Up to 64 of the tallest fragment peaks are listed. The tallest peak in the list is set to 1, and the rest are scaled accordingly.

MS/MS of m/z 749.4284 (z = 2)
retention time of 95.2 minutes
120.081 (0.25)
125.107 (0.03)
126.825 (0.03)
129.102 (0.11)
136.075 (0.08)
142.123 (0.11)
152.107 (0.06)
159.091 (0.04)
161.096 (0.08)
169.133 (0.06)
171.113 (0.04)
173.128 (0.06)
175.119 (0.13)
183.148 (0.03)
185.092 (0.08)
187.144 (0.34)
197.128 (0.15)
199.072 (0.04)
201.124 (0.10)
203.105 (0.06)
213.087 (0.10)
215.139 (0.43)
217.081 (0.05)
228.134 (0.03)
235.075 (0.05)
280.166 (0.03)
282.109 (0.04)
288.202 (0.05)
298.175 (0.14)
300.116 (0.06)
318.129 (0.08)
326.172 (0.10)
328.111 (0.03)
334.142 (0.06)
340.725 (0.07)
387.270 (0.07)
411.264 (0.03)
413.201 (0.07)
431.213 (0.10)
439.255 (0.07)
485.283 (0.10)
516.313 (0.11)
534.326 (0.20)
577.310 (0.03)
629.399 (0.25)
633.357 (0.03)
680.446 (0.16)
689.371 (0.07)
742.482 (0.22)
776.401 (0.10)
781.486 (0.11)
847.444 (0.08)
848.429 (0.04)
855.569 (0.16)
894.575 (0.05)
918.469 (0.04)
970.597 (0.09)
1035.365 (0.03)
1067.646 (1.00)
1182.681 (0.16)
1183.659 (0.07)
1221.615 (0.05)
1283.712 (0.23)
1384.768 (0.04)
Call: LTTDPDLILEVLR [near certain]
Modified residues: none | Molecular formula: C67H116N16O22 | Monoisotopic mass: 1496.8450 Da | Error: -1.8 ppm | Share of listed intensity explained: 65% | Cleavages seen: 12 of 12 | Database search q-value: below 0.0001 | Protein: La-related protein 4 (LARP4, Q71RC2) | Protein positions: 166-178 | Protein's organism: Homo sapiens | Residues whose order the peaks leave open: none
Matched peaks:
* 1067.646 = y9
* 215.139 = b2
* 187.144 = a2
* 629.399 = y5
* 1283.712 = y11
* 742.482 = y6
* 534.326 = y9(2+)
* 1182.681 = y10
* 855.569 = y7
* 197.128 = b2-18
* 298.175 = b3-18
* 175.119 = y1
* 516.313 = y4
* 326.172 = int PDL
* 431.213 = b4
* 213.087 = int DP
* 970.597 = y8
* 185.092 = int DP-28
* 318.129 = int TTD
* 413.201 = b4-18
* 387.270 = y3
* 439.255 = int PDLI
* 288.202 = y2
* 217.081 = int TD
* 1384.768 = y12
* 199.072 = int TD-18
* 328.111 = int DPD
* 633.357 = y11-18(2+)

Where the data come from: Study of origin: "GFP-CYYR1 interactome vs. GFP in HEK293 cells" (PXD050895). The specimen is from Homo sapiens. Conditions of this sample: strain: HEK293; material: cell lysate; extract: GFP-Trap affinity pull-down. Peptides were generated by digestion with trypsin. The spectra come from Q Exactive HF-X, and fragmentation was by HCD.